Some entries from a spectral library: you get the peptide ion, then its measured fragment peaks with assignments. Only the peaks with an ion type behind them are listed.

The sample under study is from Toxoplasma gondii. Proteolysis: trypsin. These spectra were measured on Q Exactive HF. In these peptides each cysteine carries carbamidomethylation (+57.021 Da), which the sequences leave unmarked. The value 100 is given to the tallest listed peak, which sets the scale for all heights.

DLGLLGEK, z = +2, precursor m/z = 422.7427
84.081	6	immonium K-NH3
86.097	76	immonium L/I
129.102	13	y1-H2O
130.087	5	y1-NH3
143.117	10	int LG-CO
147.112	10	y1
171.113	9	int LG
201.123	100	a2
229.117	12	b2
333.177	16	y3
446.262	20	y4
616.367	45	y6
Confidence: fairly confident, 95%

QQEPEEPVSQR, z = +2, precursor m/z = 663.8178
101.071	5	a1
102.055	5	immonium E
175.119	7	y1
199.108	5	int EP-CO
209.092	3	int EP-H2O
227.103	18	int EP
239.114	20	b2-H2O
240.097	35	b2-NH3
257.125	13	b2
259.092	4	int EE
303.178	3	y2
338.136	4	int EPE-H2O
356.145	23	int EPE
368.156	25	b3-H2O
369.139	9	b3-NH3
373.186	2	y3-NH3
386.167	8	b3
390.208	14	y3
462.232	5	y8-H2O 2+
471.237	26	y8 2+
569.306	4	y5-NH3
586.330	71	y5
590.779	2	y10-H2O 2+
595.236	2	b5-NH3
654.812	51	parent-H2O 2+
697.364	4	y6-H2O
715.372	26	y6
723.294	4	b6-H2O
826.401	3	y7-H2O
844.418	12	y7
924.446	2	y8-NH3
941.467	100	y8
1052.502	5	y9-H2O
1070.511	23	y9
Confidence: confident, 99%

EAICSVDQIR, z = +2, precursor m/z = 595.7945
86.097	100	immonium L/I
133.043	20	immonium C(cam)
173.091	17	a2
175.119	22	y1
201.087	28	b2
630.358	23	y5
717.387	48	y6
877.414	46	y7
Confidence: confident, 99%

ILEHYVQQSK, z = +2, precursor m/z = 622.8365
86.097	100	immonium L/I
110.071	50	immonium H
129.103	43	y1-H2O
199.181	94	a2
234.145	32	y2
445.228	59	y7 2+
566.294	46	y9 2+
589.337	32	y5
752.395	79	y6
755.402	44	b6
Confidence: confident, 99%